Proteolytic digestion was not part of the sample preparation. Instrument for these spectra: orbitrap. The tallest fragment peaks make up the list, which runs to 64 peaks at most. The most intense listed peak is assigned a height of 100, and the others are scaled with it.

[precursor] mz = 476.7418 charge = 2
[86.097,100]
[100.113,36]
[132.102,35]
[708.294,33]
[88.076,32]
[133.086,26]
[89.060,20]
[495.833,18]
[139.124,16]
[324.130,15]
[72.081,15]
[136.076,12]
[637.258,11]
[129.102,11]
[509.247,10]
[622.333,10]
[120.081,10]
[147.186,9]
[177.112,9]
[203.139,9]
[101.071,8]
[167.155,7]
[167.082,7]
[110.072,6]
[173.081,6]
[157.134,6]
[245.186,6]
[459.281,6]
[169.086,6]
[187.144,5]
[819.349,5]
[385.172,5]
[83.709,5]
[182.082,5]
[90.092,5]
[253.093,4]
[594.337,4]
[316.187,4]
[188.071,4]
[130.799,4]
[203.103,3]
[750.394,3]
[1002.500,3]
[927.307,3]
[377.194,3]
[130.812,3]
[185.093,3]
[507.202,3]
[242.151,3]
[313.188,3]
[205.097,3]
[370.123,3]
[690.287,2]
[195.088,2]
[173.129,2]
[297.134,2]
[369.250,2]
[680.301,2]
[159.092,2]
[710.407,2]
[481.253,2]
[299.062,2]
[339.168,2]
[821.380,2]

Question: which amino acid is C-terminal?
L/I, that is, leucine or isoleucine.

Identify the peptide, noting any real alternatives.
1. DHAPSEALL - high, 99%

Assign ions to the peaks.
86.097 L/I immonium; 110.072 H immonium; 132.102 y1+; 245.186 y2+; 253.093 b2+; 324.130 b3+; 385.172 APSE internal; 637.258 b6+; 680.301 a7+; 690.287 b7-H2O+; 708.294 b7+; 821.380 b8+

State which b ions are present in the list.
b2, b3, b6, b7 and b8.

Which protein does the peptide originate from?
Proline and serine-rich protein 3 (PROSER3, Q2NL68), residues 387 to 395.

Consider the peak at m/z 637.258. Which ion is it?
What appears at m/z 637.258 is b6+, namely the first 6 residues (DHAPSE), charge 1+.